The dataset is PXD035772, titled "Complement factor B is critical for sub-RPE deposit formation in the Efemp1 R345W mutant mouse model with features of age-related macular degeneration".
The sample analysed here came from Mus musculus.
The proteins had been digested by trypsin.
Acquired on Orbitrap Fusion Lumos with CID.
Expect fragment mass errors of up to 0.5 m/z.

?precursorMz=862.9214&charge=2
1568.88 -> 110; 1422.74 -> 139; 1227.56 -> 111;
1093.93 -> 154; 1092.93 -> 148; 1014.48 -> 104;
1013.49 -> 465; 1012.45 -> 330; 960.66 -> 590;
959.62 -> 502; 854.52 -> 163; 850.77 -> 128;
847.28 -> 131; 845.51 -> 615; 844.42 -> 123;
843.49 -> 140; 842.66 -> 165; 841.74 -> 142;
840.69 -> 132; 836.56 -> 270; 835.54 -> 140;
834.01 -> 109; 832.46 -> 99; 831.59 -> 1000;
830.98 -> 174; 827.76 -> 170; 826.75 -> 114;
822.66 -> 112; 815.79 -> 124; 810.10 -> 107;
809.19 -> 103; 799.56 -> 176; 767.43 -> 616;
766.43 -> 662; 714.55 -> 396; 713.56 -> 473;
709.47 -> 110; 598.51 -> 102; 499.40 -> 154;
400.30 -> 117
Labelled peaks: 709.47 is y5, 766.43 is y6, 1012.45 is y8, 400.30 is b2, 499.40 is b3, 598.51 is b4, 713.56 is b5, 959.62 is b7
Proposed sequence: (+229.16)-GLVVDMN(+0.98)GFEEER - 99%
Formula: C71[13C]4H118N17[15N]O26S | Calculated monoisotopic mass: 1723.8290 Da | Error: -0.4 ppm | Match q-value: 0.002 | Organism: Mus musculus | Neutral mass: 1723.828 Da | Stretches of unproven order: G1-L2, M6-N7, F9-R13